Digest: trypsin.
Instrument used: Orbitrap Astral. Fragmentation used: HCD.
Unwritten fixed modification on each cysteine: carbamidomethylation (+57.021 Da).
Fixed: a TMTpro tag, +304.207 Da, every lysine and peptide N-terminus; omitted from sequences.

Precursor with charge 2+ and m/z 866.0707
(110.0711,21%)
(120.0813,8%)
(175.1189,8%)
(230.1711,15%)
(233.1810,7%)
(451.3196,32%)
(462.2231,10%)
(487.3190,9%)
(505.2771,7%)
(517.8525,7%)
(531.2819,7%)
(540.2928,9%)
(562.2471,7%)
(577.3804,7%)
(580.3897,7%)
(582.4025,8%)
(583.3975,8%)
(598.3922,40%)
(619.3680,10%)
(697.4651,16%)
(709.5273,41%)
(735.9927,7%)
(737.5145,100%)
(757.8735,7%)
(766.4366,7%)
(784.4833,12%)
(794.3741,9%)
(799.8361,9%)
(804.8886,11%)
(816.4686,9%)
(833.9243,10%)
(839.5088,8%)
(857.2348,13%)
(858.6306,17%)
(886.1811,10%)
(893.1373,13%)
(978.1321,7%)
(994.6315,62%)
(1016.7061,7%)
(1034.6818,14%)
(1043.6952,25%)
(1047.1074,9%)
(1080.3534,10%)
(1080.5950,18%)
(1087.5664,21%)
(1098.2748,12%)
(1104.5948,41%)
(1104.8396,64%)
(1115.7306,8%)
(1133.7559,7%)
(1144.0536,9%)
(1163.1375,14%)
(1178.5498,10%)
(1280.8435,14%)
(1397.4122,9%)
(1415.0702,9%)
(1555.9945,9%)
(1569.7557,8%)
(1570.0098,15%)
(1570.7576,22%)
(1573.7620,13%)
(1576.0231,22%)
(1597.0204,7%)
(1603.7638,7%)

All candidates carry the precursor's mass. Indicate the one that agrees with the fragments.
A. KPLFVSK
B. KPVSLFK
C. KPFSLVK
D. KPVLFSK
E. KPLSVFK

Answer E: KPLSVFK. Per candidate, the matched b and y ions number 5 for A, 6 for B, 4 for C, 4 for D and 10 for E.

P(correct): 90%
Peak labels:
737.5145: b1
994.6315: y6
709.5273: a1
598.3922: y2
451.3196: y1
697.4651: y3
1034.6818: b4
1280.8435: b6
784.4833: y4
1115.7306: b5-H2O
120.0813: immonium F
517.8525: b4++
1133.7559: b5